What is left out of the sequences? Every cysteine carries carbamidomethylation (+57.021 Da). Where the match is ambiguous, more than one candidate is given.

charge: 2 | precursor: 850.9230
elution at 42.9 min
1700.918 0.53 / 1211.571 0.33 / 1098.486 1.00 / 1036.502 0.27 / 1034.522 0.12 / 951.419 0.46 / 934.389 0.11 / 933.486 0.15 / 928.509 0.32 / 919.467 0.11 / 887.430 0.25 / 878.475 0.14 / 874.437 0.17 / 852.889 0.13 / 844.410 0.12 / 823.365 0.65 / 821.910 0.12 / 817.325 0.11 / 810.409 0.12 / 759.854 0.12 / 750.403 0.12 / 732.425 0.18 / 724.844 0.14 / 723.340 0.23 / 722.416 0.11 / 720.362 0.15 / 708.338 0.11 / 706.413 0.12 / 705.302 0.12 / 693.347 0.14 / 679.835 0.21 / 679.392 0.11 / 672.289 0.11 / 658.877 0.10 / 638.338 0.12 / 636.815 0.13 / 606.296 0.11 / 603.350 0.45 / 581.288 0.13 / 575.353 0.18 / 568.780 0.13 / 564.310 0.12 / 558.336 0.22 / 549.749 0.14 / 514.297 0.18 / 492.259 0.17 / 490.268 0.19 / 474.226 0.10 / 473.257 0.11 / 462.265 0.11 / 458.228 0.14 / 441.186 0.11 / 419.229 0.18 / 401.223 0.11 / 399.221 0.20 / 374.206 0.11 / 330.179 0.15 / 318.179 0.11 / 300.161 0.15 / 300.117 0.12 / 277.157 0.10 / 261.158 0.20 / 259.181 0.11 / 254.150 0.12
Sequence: ALASFLFQDDTAM(ox)VR
Reliability: almost certain
Theoretical neutral mass: 1699.8240 Da | Mass error: +4.4 ppm | Intensity explained: 38% | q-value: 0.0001 | Neutral mass: 1699.831 Da | Residues whose order the peaks leave open: A1-A3, S4-F5, D10-T11, A12-R15
Peak annotations: 492.26 = y_4, 708.34 = y_6 +DT, 823.37 = y_7 +D, 951.42 = y_8 +Q, 1098.49 = y_9 +F, 549.75 = y_9^2+, 1211.57 = y_10 +L, 606.30 = y_10^2+, 723.34 = y_12^2+ +SF, 490.27 = b_5, 603.35 = b_6 +L, 878.48 = b_8 +FQ, 934.39 = y_8-NH3, 575.35 = a_6, 419.23 = internal LASF

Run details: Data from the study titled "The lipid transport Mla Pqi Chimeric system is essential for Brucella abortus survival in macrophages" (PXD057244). The biological material was derived from Brucella abortus. The sample: material: cell lysate; extract: Strep-tag affinity pull-down of MpcA (MagStrep XT beads). Proteolysis: trypsin. Recorded on timsTOF Pro.